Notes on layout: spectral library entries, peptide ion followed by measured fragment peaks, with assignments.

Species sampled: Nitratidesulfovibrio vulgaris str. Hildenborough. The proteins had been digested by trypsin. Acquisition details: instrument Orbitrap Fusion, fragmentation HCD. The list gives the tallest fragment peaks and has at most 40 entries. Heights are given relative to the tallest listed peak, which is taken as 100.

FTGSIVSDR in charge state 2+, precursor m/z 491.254
[834.436] 36 y8
[816.417] 9 y8-H2O
[776.406] 12
[733.386] 100 y7
[721.352] 8
[715.378] 8 y7-H2O
[676.367] 13 y6
[655.399] 26
[589.330] 12 y5
[576.295] 29
[476.249] 30 y4
[440.264] 12
[376.731] 24
[288.102] 7
[277.950] 8
[277.770] 7
[256.156] 8
[249.124] 12 b2
[221.129] 37 a2
[219.523] 8
[219.469] 8
[210.027] 9
[204.266] 7
[204.170] 8
[178.054] 9
[176.108] 34
[175.120] 22 y1
[173.485] 17
[173.476] 54
[147.051] 9
[146.926] 8
[136.076] 13
[130.616] 10
[124.040] 9
[123.462] 8
[120.081] 72 imm(F)
[116.879] 9
[110.809] 8
[105.287] 9
[105.200] 8
Certainty: 99%

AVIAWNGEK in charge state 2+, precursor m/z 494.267
[888.500] 10
[887.500] 8
[817.423] 78 y7
[786.450] 32
[704.340] 88 y6
[703.381] 96
[685.372] 5
[672.407] 12
[633.302] 43 y5
[616.274] 8 y5-NH3
[606.330] 23
[605.291] 8
[583.360] 10
[575.285] 11
[559.322] 35
[488.284] 12
[447.221] 26 y4
[430.195] 11 y4-NH3
[369.226] 10
[352.194] 28
[333.177] 19 y3
[297.157] 8
[284.198] 11 b3
[216.099] 8
[201.124] 8
[200.140] 5
[185.166] 4
[185.129] 10 IA internal
[175.119] 13
[173.485] 8
[173.476] 20
[173.129] 16
[173.093] 35
[171.114] 44 b2
[159.092] 8 imm(W)
[157.134] 14 IA-CO internal
[147.113] 9 y1
[145.098] 16
[143.119] 100 a2
[129.103] 9 y1-H2O
Certainty: 99%

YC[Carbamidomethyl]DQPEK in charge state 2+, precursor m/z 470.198
[776.327] 41 y6
[759.300] 3 y6-NH3
[616.296] 21 y5
[567.191] 4 b4
[501.268] 5 y4
[484.241] 13 y4-NH3
[483.257] 8 y4-H2O
[456.157] 3
[439.130] 5 b3
[404.125] 7 C[Carbamidomethyl]DQ internal
[373.210] 49 y3
[363.614] 2
[355.199] 4 y3-H2O
[337.188] 2
[324.103] 5 b2
[307.076] 3
[296.108] 1 a2
[276.157] 2 y2
[276.066] 5 C[Carbamidomethyl]D internal
[258.146] 3 y2-H2O
[256.561] 1
[244.094] 5 DQ internal
[227.103] 8 PE internal
[207.114] 4
[199.108] 2 PE-CO internal
[181.098] 25
[178.054] 2
[173.482] 9
[173.473] 2
[166.861] 1
[147.113] 10 y1
[147.044] 4
[138.718] 1
[136.083] 1
[136.076] 100 imm(Y)
[136.070] 1
[130.087] 5 y1-NH3
[129.103] 6 y1-H2O
[123.716] 1
[119.050] 3
Certainty: 99%